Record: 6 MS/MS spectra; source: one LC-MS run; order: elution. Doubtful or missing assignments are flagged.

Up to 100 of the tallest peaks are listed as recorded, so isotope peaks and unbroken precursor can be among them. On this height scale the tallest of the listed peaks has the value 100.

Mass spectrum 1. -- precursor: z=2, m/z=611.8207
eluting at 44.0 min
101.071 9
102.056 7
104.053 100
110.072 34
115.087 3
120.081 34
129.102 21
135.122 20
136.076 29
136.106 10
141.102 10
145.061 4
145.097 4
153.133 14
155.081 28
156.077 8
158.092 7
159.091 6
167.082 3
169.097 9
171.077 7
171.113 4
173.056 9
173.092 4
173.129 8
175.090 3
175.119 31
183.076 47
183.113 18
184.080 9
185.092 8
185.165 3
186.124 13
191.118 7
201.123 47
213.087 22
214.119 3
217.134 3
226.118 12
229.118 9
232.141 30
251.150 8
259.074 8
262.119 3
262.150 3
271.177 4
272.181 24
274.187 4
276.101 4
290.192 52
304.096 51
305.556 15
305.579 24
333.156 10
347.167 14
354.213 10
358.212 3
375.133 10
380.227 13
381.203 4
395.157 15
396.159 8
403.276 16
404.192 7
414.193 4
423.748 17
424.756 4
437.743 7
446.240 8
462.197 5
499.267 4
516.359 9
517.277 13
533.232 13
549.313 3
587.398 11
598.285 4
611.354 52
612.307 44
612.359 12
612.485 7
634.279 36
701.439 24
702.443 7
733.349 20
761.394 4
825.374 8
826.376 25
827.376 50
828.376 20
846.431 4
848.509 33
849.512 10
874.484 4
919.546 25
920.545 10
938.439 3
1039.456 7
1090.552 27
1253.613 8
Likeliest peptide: DGMAFNALIHK[Label:13C(6)]
Probability correct: 0.99
Competing matches: n/a
Precursor error: -0.3 ppm; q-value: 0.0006; Observed mass: 1221.627 Da
Peak identities: 104.05 -> imm M, 110.07 -> imm H, 120.08 -> imm F, 135.12 -> y1-H2O, 136.11 -> y1-NH3, 145.06 -> a2, 153.13 -> y1, 173.06 -> b2, 272.18 -> y2-H2O, 276.10 -> a3, 290.19 -> y2, 304.10 -> b3, 333.16 -> AFN internal, 375.13 -> b4, 403.28 -> y3, 404.19 -> AFNA internal, 424.76 -> y7(2+), 446.24 -> FNAL internal, 516.36 -> y4, 517.28 -> y9-NH3(2+), 587.40 -> y5, 701.44 -> y6, 702.44 -> y6 M+1, 848.51 -> y7, 849.51 -> y7 M+1, 919.55 -> y8, 920.55 -> y8 M+1

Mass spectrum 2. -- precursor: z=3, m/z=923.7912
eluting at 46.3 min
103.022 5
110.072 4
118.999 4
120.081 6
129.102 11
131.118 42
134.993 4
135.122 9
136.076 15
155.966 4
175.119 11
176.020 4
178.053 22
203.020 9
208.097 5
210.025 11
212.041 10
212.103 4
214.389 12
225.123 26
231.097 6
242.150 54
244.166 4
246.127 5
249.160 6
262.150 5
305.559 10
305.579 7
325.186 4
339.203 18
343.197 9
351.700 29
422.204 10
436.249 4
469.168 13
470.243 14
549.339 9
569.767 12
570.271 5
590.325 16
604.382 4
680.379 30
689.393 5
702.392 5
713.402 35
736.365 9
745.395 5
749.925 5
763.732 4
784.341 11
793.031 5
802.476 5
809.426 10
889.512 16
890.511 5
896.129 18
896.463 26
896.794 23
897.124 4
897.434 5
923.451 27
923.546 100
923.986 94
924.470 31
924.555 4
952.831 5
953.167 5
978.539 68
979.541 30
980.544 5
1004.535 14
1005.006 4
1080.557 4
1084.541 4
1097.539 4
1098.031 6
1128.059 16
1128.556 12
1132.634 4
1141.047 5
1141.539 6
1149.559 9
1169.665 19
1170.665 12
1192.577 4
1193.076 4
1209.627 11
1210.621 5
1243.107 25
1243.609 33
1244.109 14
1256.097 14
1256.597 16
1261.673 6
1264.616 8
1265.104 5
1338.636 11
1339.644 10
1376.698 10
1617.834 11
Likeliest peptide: LQTESGEYSR[Deamidated]QLDEKDSLVSQLSR
Probability correct: 0.95
Competing matches: n/a
Precursor error: +1.9 ppm; Observed mass: 2768.352 Da
Peak identities: 136.08 -> imm Y, 175.12 -> y1, 225.12 -> b2-NH3, 242.15 -> b2, 262.15 -> y2, 325.19 -> b3-H2O, 343.20 -> b3, 436.25 -> y8-H2O(2+), 590.33 -> y5, 689.39 -> y6, 745.40 -> y13(2+), 802.48 -> y7, 809.43 -> y14(2+), 889.51 -> y8, 890.51 -> y8 M+1, 1004.54 -> y9, 1097.54 -> y19-NH3(2+), 1098.03 -> y19-NH3(2+) M+1, 1132.63 -> y10, 1141.05 -> y20-NH3(2+), 1141.54 -> y20-NH3(2+) M+1, 1149.56 -> y20(2+), 1256.10 -> y22-NH3(2+), 1256.60 -> y22-NH3(2+) M+1, 1261.67 -> y11, 1264.62 -> y22(2+), 1265.10 -> y22(2+) M+1, 1376.70 -> y12, 1617.83 -> y14

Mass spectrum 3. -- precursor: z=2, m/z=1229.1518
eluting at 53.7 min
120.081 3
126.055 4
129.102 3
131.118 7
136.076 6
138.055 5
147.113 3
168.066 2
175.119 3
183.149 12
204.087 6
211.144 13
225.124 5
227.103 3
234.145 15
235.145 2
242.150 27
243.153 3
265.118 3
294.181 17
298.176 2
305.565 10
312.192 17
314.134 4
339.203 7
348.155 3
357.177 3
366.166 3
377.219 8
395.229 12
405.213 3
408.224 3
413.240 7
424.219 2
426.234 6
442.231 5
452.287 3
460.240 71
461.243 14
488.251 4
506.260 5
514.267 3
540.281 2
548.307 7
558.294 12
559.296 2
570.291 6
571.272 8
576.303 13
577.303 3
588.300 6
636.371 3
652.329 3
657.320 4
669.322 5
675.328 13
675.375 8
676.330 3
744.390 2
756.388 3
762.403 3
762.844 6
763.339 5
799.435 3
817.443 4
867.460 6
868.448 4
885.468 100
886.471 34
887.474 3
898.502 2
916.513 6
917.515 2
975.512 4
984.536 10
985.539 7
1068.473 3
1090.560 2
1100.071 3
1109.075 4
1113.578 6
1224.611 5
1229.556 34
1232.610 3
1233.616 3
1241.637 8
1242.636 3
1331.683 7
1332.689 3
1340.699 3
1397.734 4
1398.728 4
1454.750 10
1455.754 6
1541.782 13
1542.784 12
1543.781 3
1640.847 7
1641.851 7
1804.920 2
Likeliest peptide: IQPLTTYVSGGVQEVPLSQPESK
Probability correct: 0.99
Competing matches: n/a
Precursor error: +3.7 ppm; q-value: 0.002; Observed mass: 2456.289 Da
Peak identities: 129.10 -> y1-H2O, 136.08 -> imm Y, 147.11 -> y1, 183.15 -> PL-CO internal, 211.14 -> PL internal, 225.12 -> b2-NH3, 227.10 -> PE internal, 234.15 -> y2, 235.15 -> y2 M+1, 242.15 -> b2, 243.15 -> b2 M+1, 265.12 -> TY internal, 294.18 -> PLT-H2O internal, 298.18 -> PLS internal, 312.19 -> PLT internal, 314.13 -> PES internal, 339.20 -> b3, 348.16 -> TTY-H2O internal, 357.18 -> VQE internal, 366.17 -> TTY internal, 413.24 -> PLTT internal, 426.23 -> PLSQ internal, 442.23 -> y4-H2O, 452.29 -> b4, 460.24 -> y4, 461.24 -> y4 M+1, 570.29 -> y5-H2O, 571.27 -> y5-NH3, 576.30 -> PLTTY internal, 577.30 -> PLTTY internal M+1, 588.30 -> y5, 636.37 -> b6-H2O, 652.33 -> PLSQPE internal, 657.32 -> y6-H2O, 675.33 -> y6, 675.38 -> PLTTYV internal, 676.33 -> y6 M+1, 799.44 -> b7-H2O, 817.44 -> b7, 867.46 -> y8-H2O, 868.45 -> y8-NH3, 885.47 -> y8, 886.47 -> y8 M+1, 887.47 -> y8 M+2, 898.50 -> b8-H2O, 916.51 -> b8, 917.52 -> b8 M+1, 984.54 -> y9, 985.54 -> y9 M+1, 1100.07 -> y21-NH3(2+), 1113.58 -> y10, 1224.61 -> y11-NH3, 1241.64 -> y11, 1242.64 -> y11 M+1, 1340.70 -> y12, 1397.73 -> y13, 1398.73 -> y13 M+1, 1454.75 -> y14, 1455.75 -> y14 M+1, 1541.78 -> y15, 1542.78 -> y15 M+1, 1543.78 -> y15 M+2, 1640.85 -> y16, 1641.85 -> y16 M+1

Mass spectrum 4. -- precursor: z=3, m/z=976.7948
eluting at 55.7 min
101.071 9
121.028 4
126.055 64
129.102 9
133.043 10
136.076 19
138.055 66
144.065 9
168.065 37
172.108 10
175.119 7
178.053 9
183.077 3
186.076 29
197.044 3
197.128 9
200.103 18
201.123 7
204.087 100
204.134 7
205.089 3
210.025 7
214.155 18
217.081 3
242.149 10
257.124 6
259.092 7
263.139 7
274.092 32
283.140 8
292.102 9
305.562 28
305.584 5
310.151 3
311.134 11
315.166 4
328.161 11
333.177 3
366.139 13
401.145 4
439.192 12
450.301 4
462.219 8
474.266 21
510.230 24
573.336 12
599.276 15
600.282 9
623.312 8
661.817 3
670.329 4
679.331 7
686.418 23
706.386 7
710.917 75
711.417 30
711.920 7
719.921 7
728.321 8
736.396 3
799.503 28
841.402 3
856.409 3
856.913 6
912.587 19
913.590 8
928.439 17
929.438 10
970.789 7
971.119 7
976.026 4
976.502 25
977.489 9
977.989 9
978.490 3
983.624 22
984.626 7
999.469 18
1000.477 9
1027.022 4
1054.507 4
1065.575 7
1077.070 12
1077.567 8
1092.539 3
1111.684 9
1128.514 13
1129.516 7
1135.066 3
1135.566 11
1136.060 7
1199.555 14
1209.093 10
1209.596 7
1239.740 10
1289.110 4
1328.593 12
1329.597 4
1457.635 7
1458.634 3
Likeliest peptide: QIDQEKSELQASLEEAEASLEHEEGK as its M+1 isotope
Probability correct: 0.55
Competing matches: QIDQEKSELQ[Deamidated]ASLEEAEASLEHEEGK 0.25
A deamidated peptide is hard to tell from a heavier isotope of the unmodified one.
Observed mass: 2927.363 Da (M+1 peak)
Peak identities (best match): 101.07 -> a1, 129.10 -> y1-H2O, 204.13 -> y2, 214.16 -> a2, 242.15 -> b2, 315.17 -> y3-H2O, 333.18 -> y3, 462.22 -> y4, 599.28 -> y5, 600.28 -> y5 M+1, 670.33 -> b12-H2O(2+), 679.33 -> b12(2+), 728.32 -> y6, 841.40 -> y7, 856.41 -> b15-NH3(2+), 856.91 -> b15-NH3(2+) M+1, 928.44 -> y8, 929.44 -> y8 M+1, 970.79 -> precursor-NH3(3+), 971.12 -> precursor-NH3(3+) M+1, 999.47 -> y9, 1000.48 -> y9 M+1, 1054.51 -> b9-NH3, 1128.51 -> y10, 1129.52 -> y10 M+1, 1289.11 -> b23-H2O(2+), 1328.59 -> y12, 1329.60 -> y12 M+1, 1457.64 -> y13, 1458.63 -> y13 M+1

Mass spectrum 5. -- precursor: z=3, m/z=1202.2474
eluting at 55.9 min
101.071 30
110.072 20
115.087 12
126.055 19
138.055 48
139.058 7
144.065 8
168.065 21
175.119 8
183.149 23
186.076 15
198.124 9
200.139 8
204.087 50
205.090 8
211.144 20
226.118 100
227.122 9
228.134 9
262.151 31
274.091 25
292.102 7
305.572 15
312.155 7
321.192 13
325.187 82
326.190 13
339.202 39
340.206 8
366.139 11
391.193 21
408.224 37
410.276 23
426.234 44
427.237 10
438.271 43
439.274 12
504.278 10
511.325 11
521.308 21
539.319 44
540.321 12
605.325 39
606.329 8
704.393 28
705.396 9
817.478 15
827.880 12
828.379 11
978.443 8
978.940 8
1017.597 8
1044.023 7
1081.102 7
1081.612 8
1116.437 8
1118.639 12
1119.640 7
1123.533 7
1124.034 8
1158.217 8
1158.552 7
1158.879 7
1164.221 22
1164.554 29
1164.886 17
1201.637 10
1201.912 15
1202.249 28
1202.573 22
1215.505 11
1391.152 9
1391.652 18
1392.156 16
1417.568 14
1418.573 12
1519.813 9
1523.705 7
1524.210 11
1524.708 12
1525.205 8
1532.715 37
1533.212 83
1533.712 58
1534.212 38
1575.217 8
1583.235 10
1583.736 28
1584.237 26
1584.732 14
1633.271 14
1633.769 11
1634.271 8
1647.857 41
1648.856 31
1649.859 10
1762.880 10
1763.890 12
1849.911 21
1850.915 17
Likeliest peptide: IPQVTPADSGEYVC[Carbamidomethyl]HVSN[Deamidated]GAGSQETSLIVTIESR as its M+2 isotope
Probability correct: 0.90
Competing matches: n/a
Observed mass: 3603.720 Da (M+2 peak)
Peak identities: 101.07 -> imm Q, 110.07 -> imm H, 175.12 -> y1, 183.15 -> a2, 198.12 -> PQ-CO internal, 200.14 -> QV-CO internal, 211.14 -> b2, 226.12 -> PQ internal, 227.12 -> PQ internal M+1, 228.13 -> QV internal, 262.15 -> y2, 321.19 -> b3-H2O, 325.19 -> PQV internal, 326.19 -> PQV internal M+1, 339.20 -> b3, 340.21 -> b3 M+1, 391.19 -> y3, 410.28 -> a4, 426.23 -> PQVT internal, 427.24 -> PQVT internal M+1, 438.27 -> b4, 439.27 -> b4 M+1, 504.28 -> y4, 511.33 -> a5, 521.31 -> b5-H2O, 539.32 -> b5, 540.32 -> b5 M+1, 605.33 -> y5, 606.33 -> y5 M+1, 704.39 -> y6, 705.40 -> y6 M+1, 817.48 -> y7, 827.88 -> b15(2+), 828.38 -> b15(2+) M+1, 978.44 -> b18(2+), 978.94 -> b18(2+) M+1, 1017.60 -> y9, 1118.64 -> y10, 1119.64 -> y10 M+1, 1123.53 -> y21(2+), 1124.03 -> y21(2+) M+1, 1391.15 -> y26(2+), 1391.65 -> y26(2+) M+1, 1392.16 -> y26(2+) M+2, 1523.71 -> y29-H2O(2+), 1524.21 -> y29-H2O(2+) M+1, 1524.71 -> y29-H2O(2+) M+2, 1525.21 -> y29-H2O(2+) M+3, 1532.72 -> y29(2+), 1533.21 -> y29(2+) M+1, 1533.71 -> y29(2+) M+2, 1534.21 -> y29(2+) M+3, 1583.24 -> y30(2+), 1583.74 -> y30(2+) M+1, 1584.24 -> y30(2+) M+2, 1584.73 -> y30(2+) M+3, 1647.86 -> y16, 1648.86 -> y16 M+1, 1649.86 -> y16 M+2, 1762.88 -> y17, 1763.89 -> y17 M+1, 1849.91 -> y18, 1850.92 -> y18 M+1

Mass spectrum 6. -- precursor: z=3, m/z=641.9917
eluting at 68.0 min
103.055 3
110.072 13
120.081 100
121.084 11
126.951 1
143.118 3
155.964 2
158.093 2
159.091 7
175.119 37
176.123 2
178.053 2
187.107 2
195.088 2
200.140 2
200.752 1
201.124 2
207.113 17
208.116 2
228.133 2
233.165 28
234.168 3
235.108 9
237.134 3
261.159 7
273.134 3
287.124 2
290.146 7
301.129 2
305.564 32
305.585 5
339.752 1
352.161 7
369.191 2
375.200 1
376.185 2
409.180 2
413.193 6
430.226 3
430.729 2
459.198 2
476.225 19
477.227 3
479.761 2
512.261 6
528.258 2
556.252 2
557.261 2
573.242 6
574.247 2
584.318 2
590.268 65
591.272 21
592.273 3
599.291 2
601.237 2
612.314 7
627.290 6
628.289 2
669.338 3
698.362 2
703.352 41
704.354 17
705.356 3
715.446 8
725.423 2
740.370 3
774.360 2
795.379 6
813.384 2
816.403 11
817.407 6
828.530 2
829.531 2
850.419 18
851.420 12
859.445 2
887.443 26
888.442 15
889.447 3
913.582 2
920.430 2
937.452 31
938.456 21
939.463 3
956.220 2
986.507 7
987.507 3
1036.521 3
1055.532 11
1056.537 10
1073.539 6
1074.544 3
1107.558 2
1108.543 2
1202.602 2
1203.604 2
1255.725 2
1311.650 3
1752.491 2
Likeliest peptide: FLDVHGFAVSFLNWDR as its M+1 isotope
Probability correct: 0.99
Competing matches: n/a
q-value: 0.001; Observed mass: 1922.953 Da (M+1 peak)
Peak identities: 110.07 -> imm H, 120.08 -> imm F, 121.08 -> imm F M+1, 158.09 -> y1-NH3, 159.09 -> imm W, 175.12 -> y1, 176.12 -> y1 M+1, 187.11 -> VS internal, 195.09 -> HG internal, 200.14 -> LN-CO internal, 207.11 -> SF-CO internal, 208.12 -> SF-CO internal M+1, 228.13 -> LN internal, 233.17 -> a2, 234.17 -> a2 M+1, 235.11 -> SF internal, 237.13 -> VH internal, 261.16 -> b2, 273.13 -> NW-CO internal, 287.12 -> y4-NH3(2+), 290.15 -> y2, 301.13 -> NW internal, 352.16 -> DVH internal, 375.20 -> FLN internal, 376.19 -> b3, 409.18 -> DVHG internal, 413.19 -> HGFA internal, 459.20 -> y3-NH3, 476.23 -> y3, 477.23 -> y3 M+1, 573.24 -> y4-NH3, 574.25 -> y4-NH3 M+1, 584.32 -> a5, 590.27 -> y4, 591.27 -> y4 M+1, 592.27 -> y4 M+2, 612.31 -> b5, 669.34 -> b6, 703.35 -> y5, 704.35 -> y5 M+1, 705.36 -> y5 M+2, 816.40 -> b7, 817.41 -> b7 M+1, 850.42 -> y6, 851.42 -> y6 M+1, 859.45 -> a8, 887.44 -> b8, 888.44 -> b8 M+1, 889.45 -> b8 M+2, 920.43 -> y7-NH3, 937.45 -> y7, 938.46 -> y7 M+1, 939.46 -> y7 M+2, 986.51 -> b9, 987.51 -> b9 M+1, 1036.52 -> y8, 1055.53 -> b10-H2O, 1056.54 -> b10-H2O M+1, 1073.54 -> b10, 1074.54 -> b10 M+1, 1107.56 -> y9, 1108.54 -> y9 M+1, 1202.60 -> b11-H2O, 1203.60 -> b11-H2O M+1, 1311.65 -> y11

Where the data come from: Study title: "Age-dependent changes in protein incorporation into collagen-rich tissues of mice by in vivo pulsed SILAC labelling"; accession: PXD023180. Sample source (organism): Mus musculus. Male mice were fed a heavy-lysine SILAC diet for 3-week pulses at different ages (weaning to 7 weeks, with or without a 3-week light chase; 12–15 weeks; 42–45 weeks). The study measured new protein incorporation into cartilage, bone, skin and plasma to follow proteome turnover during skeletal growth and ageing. Bone/cartilage: DTT/IAA, 4 M GuHCl, trypsin; plasma and cryomilled skin: urea/SDS extraction, methanol/chloroform precipitation, trypsin; C18 SPE. Nano-LC (50 cm EASY-Spray, 60 min gradient) on Orbitrap Fusion Lumos or Q Exactive HF. Conditions of this sample: treatment: pulsed SILAC heavy lysine diet. Proteins were digested with trypsin. How were the ions fragmented? By HCD.